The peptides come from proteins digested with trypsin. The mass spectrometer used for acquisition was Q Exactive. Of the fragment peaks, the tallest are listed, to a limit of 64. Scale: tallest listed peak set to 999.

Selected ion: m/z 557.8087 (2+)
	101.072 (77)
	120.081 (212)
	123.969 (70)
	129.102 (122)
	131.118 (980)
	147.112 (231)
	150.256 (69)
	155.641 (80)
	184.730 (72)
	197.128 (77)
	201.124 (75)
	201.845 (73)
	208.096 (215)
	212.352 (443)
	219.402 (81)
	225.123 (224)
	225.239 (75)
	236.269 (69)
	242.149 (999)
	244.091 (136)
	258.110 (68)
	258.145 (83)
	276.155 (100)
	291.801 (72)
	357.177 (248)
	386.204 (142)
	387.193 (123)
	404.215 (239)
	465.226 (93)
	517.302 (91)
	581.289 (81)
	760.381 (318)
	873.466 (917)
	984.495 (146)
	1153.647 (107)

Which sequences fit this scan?
LQIDQIQEK
Confidence: 0.99

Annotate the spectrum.
y1 = 147.112 | y2 = 276.155 | y3 = 404.215 | y4 = 517.302 | y6 = 760.381 | y7 = 873.466 | b2 = 242.149 | y1-H2O = 129.102 | y2-H2O = 258.145 | y3-H2O = 386.204 | y8-NH3 = 984.495 | b2-NH3 = 225.123 | b5-NH3 = 581.289 | int. DQ = 244.091 | int. QE = 258.110 | int. QID = 357.177 | imm. Q = 101.072

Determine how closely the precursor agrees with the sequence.
The calculated m/z is 557.8088, so the error is -0.1 ppm.